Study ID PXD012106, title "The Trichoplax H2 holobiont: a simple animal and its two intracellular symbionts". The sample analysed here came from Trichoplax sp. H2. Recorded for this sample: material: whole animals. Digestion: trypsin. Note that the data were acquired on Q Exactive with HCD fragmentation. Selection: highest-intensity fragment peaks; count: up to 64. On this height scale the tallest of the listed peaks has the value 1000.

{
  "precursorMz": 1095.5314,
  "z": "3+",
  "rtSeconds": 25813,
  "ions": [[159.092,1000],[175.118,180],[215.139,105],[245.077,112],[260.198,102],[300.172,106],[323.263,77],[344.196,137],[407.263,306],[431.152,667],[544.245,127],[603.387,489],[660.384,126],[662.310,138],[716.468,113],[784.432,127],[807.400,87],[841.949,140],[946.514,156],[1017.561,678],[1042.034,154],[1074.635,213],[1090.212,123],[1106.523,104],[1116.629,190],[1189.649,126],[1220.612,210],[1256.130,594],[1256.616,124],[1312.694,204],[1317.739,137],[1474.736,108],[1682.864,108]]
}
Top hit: DEWLQETVDVEKYFEEQVADDLPVFIK (0.90)
Modified residues: none | Calculated monoisotopic mass: 3283.5813 Da | Error: -2.7 ppm | Backbone bonds with an ion: 10 of 26 | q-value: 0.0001 | Protein match: phosphoenolpyruvate carboxykinase (GTP) (TRIADDRAFT_49773, B3RIR2) | Order taken from the database: D1-E2, Q5-Q17, P23-V24, I26-K27
Explained peaks: {"imm. W": 159.092, "b2": 245.077, "y2": 260.198, "int WL": 300.172, "int PVF": 344.196, "y3": 407.263, "b3": 431.152, "b4": 544.245, "y5": 603.387, "y6": 716.468, "y8": 946.514, "y9": 1017.561, "y10": 1116.629}